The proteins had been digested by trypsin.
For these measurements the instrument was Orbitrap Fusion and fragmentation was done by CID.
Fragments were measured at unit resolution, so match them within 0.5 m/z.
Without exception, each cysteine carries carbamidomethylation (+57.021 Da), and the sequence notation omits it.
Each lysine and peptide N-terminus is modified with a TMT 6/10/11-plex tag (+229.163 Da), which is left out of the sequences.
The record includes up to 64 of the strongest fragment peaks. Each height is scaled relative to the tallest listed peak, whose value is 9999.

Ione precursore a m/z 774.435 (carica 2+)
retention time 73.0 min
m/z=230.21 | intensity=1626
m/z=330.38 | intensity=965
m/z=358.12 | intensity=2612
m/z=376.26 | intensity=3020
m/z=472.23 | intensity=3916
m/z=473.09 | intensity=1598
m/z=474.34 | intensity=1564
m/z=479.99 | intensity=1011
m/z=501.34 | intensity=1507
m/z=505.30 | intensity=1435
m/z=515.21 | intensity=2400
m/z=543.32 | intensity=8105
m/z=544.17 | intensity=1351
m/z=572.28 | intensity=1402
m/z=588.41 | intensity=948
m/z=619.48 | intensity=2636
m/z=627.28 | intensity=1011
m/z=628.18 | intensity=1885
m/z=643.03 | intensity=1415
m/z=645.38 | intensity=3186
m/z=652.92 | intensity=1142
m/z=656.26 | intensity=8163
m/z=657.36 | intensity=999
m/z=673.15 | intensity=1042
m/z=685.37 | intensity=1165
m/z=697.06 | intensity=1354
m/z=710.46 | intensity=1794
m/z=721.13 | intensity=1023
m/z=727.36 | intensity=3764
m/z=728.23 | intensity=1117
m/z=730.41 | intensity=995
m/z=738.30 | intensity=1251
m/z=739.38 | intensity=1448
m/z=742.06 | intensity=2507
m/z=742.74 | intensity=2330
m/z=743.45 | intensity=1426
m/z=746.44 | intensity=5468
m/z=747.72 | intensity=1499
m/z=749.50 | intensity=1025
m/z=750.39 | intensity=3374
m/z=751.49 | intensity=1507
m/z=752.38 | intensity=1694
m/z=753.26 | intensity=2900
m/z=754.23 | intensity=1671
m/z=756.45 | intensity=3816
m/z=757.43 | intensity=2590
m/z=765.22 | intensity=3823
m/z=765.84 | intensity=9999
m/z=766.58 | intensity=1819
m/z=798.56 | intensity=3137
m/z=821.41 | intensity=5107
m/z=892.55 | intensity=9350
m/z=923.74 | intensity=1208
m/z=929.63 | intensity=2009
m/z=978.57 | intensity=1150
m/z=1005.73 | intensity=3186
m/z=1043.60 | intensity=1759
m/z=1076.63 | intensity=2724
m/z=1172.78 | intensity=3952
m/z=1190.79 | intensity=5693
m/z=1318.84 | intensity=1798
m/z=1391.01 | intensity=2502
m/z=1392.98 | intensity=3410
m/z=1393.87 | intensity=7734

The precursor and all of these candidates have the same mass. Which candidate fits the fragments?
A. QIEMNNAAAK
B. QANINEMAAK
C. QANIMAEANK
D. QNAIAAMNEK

Option D.

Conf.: 0.99
Matched peaks: {"376.26": "y1", "505.30": "y2", "619.48": "y3", "750.39": "y4", "821.41": "y5", "892.55": "y6", "1005.73": "y7", "1076.63": "y8", "1190.79": "y9", "358.12": "b1", "472.23": "b2", "543.32": "b3", "656.26": "b4", "727.36": "b5", "798.56": "b6", "929.63": "b7", "1043.60": "b8", "1172.78": "b9", "710.46": "b5-NH3", "330.38": "a1", "515.21": "a3", "765.84": "parent-H2O++", "473.09": "b2 isotope", "544.17": "b3 isotope", "657.36": "b4 isotope", "728.23": "b5 isotope", "751.49": "y4 isotope"}